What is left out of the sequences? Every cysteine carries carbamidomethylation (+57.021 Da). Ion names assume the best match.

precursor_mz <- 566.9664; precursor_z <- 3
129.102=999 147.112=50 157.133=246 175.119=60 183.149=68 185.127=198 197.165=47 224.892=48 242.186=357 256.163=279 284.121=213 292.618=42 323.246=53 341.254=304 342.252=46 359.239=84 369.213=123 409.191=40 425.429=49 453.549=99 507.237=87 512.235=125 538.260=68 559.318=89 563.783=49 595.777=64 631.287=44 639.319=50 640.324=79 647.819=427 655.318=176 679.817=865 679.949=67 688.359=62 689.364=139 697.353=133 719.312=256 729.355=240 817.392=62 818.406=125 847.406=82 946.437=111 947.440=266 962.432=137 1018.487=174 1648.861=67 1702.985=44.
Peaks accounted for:
- 175.119: y1 +R
- 507.237: y4 +GQM(ox)
- 719.312: y6 +PD
- 847.406: y7 +K
- 962.432: y8 +D
- 538.260: y9++ +I
- 595.777: y10++ +D
- 631.287: y11++ +A
- 679.817: y12++ +P
- 453.549: y12+++
- 729.355: y13++ +V
- 242.186: b2 +LK
- 341.254: b3 +V
- 689.364: b13++
- 655.318: y6-CH4SO
- 647.819: y12-CH4SO++
- 697.353: y13-CH4SO++
- 323.246: b3-H2O
- 284.121: internal-PAD
- 512.235: internal-PADID
- 640.324: internal-PADIDK
Top candidate: LKVPADIDKPDGQM(ox)R [0.99]
Modifications: oxidation on M14
Molecular formula: C72H123N21O24S
Monoisotopic mass: 1697.8771 Da
From protein: mRNA transport homolog 4 (mtr-4, Q23223)
Observed mass: 1697.877 Da

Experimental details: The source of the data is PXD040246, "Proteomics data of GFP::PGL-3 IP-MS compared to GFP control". The origin of the sample is Caenorhabditis elegans. Embryo extracts incubated with GFP-Trap beads, washed, boiled in SDS buffer, SDS-PAGE and in-gel digestion; nanoLC (C18, 73-min gradient) on Orbitrap Exploris 480 with FAIMS Pro (CV -45/-65), DDA, label-free quantification. Recorded for this sample: material: embryos; treatment: heat stress (26 °C); extract: GFP-Trap immunoprecipitation. The digest was prepared with trypsin. Acquisition details: instrument Orbitrap Exploris 480, fragmentation HCD.